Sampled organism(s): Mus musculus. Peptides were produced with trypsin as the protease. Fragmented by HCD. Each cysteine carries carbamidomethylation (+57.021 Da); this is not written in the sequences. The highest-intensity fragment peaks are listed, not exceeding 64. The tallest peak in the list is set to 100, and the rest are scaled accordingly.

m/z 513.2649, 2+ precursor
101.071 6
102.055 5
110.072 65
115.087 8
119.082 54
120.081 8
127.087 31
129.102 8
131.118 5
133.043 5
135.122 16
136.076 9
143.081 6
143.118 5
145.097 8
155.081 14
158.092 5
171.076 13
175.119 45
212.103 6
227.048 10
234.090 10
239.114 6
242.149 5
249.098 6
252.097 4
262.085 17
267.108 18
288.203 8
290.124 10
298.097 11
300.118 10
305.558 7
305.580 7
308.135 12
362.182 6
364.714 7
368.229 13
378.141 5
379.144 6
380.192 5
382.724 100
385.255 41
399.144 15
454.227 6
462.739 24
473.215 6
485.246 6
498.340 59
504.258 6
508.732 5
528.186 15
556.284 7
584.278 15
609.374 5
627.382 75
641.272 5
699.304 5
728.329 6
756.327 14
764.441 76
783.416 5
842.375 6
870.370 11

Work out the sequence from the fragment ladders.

For precursor m/z 513.2649 and charge 2+: neutral mass 1024.515 Da.

In the y series, reading runs from the C-terminus and begins at water plus a proton (19.018):
y1 175.119: +156.101 = R
y2 288.203: +113.084 = L/I
y3 385.255: +97.052 = P
y4 498.340: +113.085 = L/I
y5 627.382: +129.042 = E
y6 764.441: +137.059 = H
Gap from the last y ion to MH+: 261.08 = a gap, perhaps C(+57.02) + T, or M(+15.99) + N

b series, N-terminal residue first, counted from a proton (1.007):
b2 262.085: +261.078 = a gap, perhaps C(+57.02) + T, or M(+15.99) + N
b3 399.144: +137.059 = H
b4 528.186: +129.042 = E
b5 641.272: +113.086 = L/I
What remains between the final b ion and the whole peptide (MH+, less water)? 366.24 = a stretch that the mass alone does not identify

Partial sequence: [gap 261.078]HELPLR. I and L are not distinguished.

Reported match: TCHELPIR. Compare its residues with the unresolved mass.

- TC[Carbamidomethyl]: calculated 261.078, observed 261.078
Total: 1024.512 Da calculated, 1024.515 Da from the precursor.

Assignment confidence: 0.99
Peak assignments:
175.119 → y1
288.203 → y2
385.255 → y3
498.340 → y4
627.382 → y5
764.441 → y6
382.724 → y6++
462.739 → y7++
262.085 → b2
399.144 → b3
528.186 → b4
641.272 → b5
158.092 → y1-NH3
368.229 → y3-NH3
609.374 → y5-H2O
454.227 → y7-NH3++
234.090 → a2
504.258 → precursor-H2O++
239.114 → HE-CO internal
249.098 → HE-H2O internal
267.108 → HE internal
298.097 → CH internal
362.182 → HEL-H2O internal
380.192 → HEL internal
102.055 → imm E
110.072 → imm H
133.043 → imm C(cam)